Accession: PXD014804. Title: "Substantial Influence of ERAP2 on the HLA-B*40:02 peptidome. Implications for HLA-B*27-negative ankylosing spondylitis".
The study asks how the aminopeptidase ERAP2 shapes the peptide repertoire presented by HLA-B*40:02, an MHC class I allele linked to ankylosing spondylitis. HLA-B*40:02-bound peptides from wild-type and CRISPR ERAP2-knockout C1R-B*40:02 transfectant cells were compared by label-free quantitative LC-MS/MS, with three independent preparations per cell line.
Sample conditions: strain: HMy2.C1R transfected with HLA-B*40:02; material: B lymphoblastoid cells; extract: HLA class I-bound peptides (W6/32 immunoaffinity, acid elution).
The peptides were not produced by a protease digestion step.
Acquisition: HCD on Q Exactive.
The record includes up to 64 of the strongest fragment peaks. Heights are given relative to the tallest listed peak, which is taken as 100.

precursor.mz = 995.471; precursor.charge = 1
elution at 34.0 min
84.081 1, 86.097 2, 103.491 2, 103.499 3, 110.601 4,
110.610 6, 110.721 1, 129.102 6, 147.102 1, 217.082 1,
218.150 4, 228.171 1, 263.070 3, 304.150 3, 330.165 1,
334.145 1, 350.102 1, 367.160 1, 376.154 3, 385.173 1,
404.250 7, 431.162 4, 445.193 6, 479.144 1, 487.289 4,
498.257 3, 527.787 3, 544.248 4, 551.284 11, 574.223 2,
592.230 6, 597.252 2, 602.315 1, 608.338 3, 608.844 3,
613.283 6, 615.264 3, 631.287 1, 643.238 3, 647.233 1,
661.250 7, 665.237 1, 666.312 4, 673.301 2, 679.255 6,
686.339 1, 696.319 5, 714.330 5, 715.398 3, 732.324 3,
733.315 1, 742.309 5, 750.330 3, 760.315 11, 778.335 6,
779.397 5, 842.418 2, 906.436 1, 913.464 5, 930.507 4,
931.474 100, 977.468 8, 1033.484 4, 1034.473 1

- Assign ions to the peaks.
  y2 at 218.150; y4 at 404.250; y5 at 551.284; y6 at 666.312; y7 at 779.397; b2 at 217.082; b3 at 330.165; b4 at 445.193; b5 at 592.230; b6 at 679.255; b7 at 778.335; y5-CH4SO at 487.289; y6-CH4SO at 602.315; y7-CH4SO at 715.398; b5-H2O at 574.223; b6-CH4SO at 615.264; b6-H2O at 661.250; b7-CH4SO at 714.330; b7-H2O at 760.315; a7 at 750.330; parent-CH4SO at 931.474; parent-H2O at 977.468; int. M[+15.9949]SV at 334.145; int. DM[+15.9949]S at 350.102; int. IDM[+15.9949] at 376.154; immonium K-NH3 at 84.081; immonium L/I at 86.097

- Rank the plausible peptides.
  SEIDM[+15.9949]SVKA
Conf.: 99%
Alternatives: -

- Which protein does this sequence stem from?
  Sodium-dependent phosphate transporter 1 (SLC20A1, Q8WUM9), residues 478 to 486.

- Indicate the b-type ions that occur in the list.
  b2, b3, b4, b5, b6 and b7.